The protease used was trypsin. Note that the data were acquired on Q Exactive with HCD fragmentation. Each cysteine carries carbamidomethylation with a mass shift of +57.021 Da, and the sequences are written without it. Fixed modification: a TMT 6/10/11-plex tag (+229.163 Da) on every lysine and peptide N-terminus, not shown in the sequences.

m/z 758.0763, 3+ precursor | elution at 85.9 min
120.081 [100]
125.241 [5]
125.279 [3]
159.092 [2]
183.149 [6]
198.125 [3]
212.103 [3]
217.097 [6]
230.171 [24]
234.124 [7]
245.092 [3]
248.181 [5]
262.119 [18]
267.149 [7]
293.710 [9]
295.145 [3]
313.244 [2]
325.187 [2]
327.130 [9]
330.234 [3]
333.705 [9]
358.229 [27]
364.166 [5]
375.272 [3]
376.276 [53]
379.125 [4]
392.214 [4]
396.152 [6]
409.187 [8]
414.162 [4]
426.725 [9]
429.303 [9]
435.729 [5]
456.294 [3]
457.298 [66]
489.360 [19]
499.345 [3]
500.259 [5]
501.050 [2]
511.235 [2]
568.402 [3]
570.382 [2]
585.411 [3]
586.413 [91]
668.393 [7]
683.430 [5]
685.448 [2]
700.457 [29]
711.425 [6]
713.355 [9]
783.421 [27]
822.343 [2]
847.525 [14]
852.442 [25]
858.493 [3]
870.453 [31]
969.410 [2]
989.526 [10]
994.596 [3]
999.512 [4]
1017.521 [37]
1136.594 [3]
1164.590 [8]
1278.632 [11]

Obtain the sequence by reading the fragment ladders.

Precursor: m/z 758.0763; charge: 3+; neutral mass: 2271.207 Da.

The y ladder begins at 19.018 (water plus a proton) and is read from the C-terminus:
y1 376.276: +357.258 = K(+229.16)
y2 489.360: +113.084 = L/I
y3 586.413: +97.053 = P
y4 700.457: +114.044 = N
y5 847.525: +147.068 = F
y6 994.596: +147.071 = F
Last y ion to whole peptide (MH+): 1277.62 = an unresolved gap

The b series goes from the N-terminus, and its starting value is a proton (1.007):
b1 358.229: +357.222 = Q with the terminal +229.16
b2 457.298: +99.069 = V
b4 668.393: +211.095 = a gap, perhaps N + P
b5 783.421: +115.028 = D
b6 870.453: +87.032 = S
b7 1017.521: +147.068 = F
b8 1164.590: +147.069 = F
b9 1278.632: +114.042 = N

That gives QV{211.095}DSFFNFFNPLK; these steps do not settle the rest. I and L are not distinguished.

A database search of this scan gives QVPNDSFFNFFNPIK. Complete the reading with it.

- PN: calculated 211.096, observed 211.095
Calculated mass 2271.209 Da; observed 2271.207 Da.

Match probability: 99%
Ions assigned: 120.081 [immonium F], 212.103 [int PN], 230.171 [cleaved tag], 234.124 [int FN-CO], 262.119 [int FN], 267.149 [int FF-CO], 293.710 [y3 2+], 295.145 [int FF], 325.187 [int NPI], 327.130 [int PND], 330.234 [a1], 358.229 [b1], 376.276 [y1], 409.187 [int FFN], 414.162 [int PNDS], 429.303 [a2], 457.298 [b2], 489.360 [y2], 568.402 [y3-H2O], 586.413 [y3], 668.393 [b4], 683.430 [y4-NH3], 700.457 [y4], 783.421 [b5], 847.525 [y5], 852.442 [b6-H2O], 870.453 [b6], 989.526 [a7], 994.596 [y6], 999.512 [b7-H2O], 1017.521 [b7], 1136.594 [a8], 1164.590 [b8], 1278.632 [b9]